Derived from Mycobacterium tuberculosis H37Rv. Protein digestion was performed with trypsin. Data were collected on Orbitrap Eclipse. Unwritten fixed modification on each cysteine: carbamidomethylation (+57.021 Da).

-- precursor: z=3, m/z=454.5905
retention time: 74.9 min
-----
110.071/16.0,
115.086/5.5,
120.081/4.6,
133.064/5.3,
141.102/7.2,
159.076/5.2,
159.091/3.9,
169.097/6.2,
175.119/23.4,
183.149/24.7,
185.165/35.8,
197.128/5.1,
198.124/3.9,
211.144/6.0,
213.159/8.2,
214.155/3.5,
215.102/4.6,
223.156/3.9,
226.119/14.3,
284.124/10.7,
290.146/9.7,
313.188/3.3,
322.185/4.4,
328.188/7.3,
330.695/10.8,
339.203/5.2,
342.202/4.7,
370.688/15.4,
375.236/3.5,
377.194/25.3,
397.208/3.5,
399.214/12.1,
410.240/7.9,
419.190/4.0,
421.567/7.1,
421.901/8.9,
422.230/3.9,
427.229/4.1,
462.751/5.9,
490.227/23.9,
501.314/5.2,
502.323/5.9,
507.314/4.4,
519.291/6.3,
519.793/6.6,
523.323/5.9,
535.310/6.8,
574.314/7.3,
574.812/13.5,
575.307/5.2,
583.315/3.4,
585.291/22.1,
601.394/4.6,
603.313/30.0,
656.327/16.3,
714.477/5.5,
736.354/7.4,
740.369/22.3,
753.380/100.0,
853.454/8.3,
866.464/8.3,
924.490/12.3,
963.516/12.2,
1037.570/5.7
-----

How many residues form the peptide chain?
Length: 12 residues.

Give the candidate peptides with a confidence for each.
{"VPQLAIHLAEDR": 0.99}

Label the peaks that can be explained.
110.071 -> immonium H, 175.119 -> y1+, 197.128 -> b2+, 290.146 -> y2+, 313.188 -> int. QLA, 339.203 -> int. PQL, 370.688 -> y6++, 410.240 -> int. PQLA, 419.190 -> y3+, 421.567 -> y11+++, 421.901 -> y11+++ isotope, 427.229 -> y7++, 462.751 -> y8++, 490.227 -> y4+, 519.291 -> y9++, 519.793 -> y9++ isotope, 523.323 -> int. PQLAI, 574.314 -> y10-H2O++, 574.812 -> y10-NH3++, 583.315 -> y10++, 585.291 -> y5-H2O+, 603.313 -> y5+, 740.369 -> y6+, 853.454 -> y7+, 924.490 -> y8+, 1037.570 -> y9+
Likely interfering peptide: LVDAPLPAWSHR, 3+, precursor 454.58. Ions: 213.159 -> b2+, 328.188 -> b3+, 656.327 -> y5+, 753.380 -> y6+, 866.464 -> y7+, 963.516 -> y8+